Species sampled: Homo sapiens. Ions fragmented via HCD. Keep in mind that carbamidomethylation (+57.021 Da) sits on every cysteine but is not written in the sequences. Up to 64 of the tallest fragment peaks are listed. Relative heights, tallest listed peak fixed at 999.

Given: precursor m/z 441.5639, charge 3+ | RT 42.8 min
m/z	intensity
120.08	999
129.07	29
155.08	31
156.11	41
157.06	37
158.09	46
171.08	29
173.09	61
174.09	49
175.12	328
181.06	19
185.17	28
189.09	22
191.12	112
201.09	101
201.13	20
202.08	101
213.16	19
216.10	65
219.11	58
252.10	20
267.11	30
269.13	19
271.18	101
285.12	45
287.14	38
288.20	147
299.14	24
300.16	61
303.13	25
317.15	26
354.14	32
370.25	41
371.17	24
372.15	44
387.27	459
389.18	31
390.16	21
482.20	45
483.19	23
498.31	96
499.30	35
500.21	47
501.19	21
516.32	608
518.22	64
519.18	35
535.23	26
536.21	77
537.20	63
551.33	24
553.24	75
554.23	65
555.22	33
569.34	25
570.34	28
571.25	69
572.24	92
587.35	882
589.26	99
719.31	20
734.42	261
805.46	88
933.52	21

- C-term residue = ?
  Arginine, i.e. R.

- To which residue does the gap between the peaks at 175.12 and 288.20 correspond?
  The step is 113.08; leucine or isoleucine (L/I) has residue mass 113.08 and matches it.

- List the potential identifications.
  NSTSQAFAEVLR
Confidence: secure

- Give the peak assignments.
  120.08,immonium F
158.09,y1-NH3
171.08,internal ST-H2O
173.09,internal AE-CO
174.09,a2
175.12,y1
185.17,internal VL-CO
189.09,internal ST
191.12,internal AF-CO
201.09,internal AE
202.08,b2
213.16,internal VL
216.10,internal SQ
219.11,internal AF
269.13,internal SQA-H2O
271.18,y2-NH3
285.12,b3-H2O
287.14,internal SQA
288.20,y2
299.14,internal TSQ-H2O
300.16,internal AEV
303.13,b3
317.15,internal TSQ
370.25,y3-NH3
372.15,b4-H2O
387.27,y3
390.16,b4
498.31,y4-H2O
500.21,b5-H2O
501.19,b5-NH3
516.32,y4
518.22,b5
569.34,y5-H2O
571.25,b6-H2O
572.24,b6-NH3
587.35,y5
589.26,b6
734.42,y6
805.46,y7
933.52,y8